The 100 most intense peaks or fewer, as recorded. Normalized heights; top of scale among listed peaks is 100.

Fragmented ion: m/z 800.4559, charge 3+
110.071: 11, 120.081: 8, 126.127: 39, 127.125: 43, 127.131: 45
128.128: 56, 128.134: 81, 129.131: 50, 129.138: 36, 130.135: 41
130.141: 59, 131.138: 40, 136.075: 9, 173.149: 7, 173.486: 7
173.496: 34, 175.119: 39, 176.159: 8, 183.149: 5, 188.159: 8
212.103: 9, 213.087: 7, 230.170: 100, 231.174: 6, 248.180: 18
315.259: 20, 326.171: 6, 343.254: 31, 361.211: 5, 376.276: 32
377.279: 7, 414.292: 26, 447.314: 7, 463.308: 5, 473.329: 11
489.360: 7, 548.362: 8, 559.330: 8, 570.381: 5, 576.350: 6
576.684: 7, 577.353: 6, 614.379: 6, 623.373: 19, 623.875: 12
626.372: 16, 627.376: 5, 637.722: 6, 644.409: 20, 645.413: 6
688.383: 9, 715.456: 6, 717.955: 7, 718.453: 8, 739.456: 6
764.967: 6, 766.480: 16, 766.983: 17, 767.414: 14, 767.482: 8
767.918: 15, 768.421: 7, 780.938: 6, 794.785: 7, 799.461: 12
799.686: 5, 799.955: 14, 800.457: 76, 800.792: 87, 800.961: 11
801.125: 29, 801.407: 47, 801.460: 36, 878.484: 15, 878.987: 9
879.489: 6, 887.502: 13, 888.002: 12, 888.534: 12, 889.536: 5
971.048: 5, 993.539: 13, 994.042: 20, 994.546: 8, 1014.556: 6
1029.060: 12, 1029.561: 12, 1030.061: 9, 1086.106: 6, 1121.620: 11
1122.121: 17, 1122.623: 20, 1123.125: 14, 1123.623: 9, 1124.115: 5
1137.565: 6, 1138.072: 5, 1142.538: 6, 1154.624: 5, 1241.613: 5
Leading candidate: [+229.1629]-IAPDLTAQDK[+229.1629]EDIASVVR - good
PTMs: a TMT 6/10/11-plex tag on the N-terminus and a TMT 6/10/11-plex tag on K10; Formula: C99[13C]8H181N25[15N]2O34; Calculated monoisotopic mass: 2398.3473 Da; Error: -0.6 ppm; Share of listed intensity explained: 66%; Bond coverage: 7 of 17; Source protein: Dihydroorotate dehydrogenase (quinone), mitochondrial (dhodh, A0A0P0CMB5); Location: 227-244; Protein's organism: Sus scrofa; Measured neutral mass: 2398.346 Da; Order taken from the database: P3-D4, T6-D9, K10-D12, I13-V17
Peak identities: cleaved tag = 230.170; precursor+++ iso1 = 800.792; reporter = 128.134; precursor+++ = 800.457; reporter = 130.141; reporter = 128.128; reporter = 129.131; reporter = 127.131; reporter = 127.125; reporter = 130.135; reporter = 131.138; y1 = 175.119; reporter = 126.127; reporter = 129.138; precursor+++ iso3 = 801.460; b1 = 343.254; precursor+++ iso2 = 801.125; b2 = 414.292; y6 = 644.409; a1 = 315.259; y16++ iso1 = 994.042; y9++ = 623.373; b4 = 626.372; b12++ = 878.484; y16++ = 993.539; y14++ = 887.502; y17++ = 1029.060; y17++ iso1 = 1029.561; y14++ iso1 = 888.002; y9++ iso1 = 623.875; b12++ iso1 = 878.987; y17++ iso2 = 1030.061; y16++ iso2 = 994.546; cleaved tag iso1 = 231.174; y6 iso1 = 645.413; b12++ iso2 = 879.489; b5 = 739.456; int PDL = 326.171; b4 iso1 = 627.376; b9 = 1154.624

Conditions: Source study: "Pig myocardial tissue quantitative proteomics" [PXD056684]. Sample: Sus scrofa domesticus. The digesting enzyme was trypsin. Instrument: Orbitrap Fusion (fragmentation by HCD).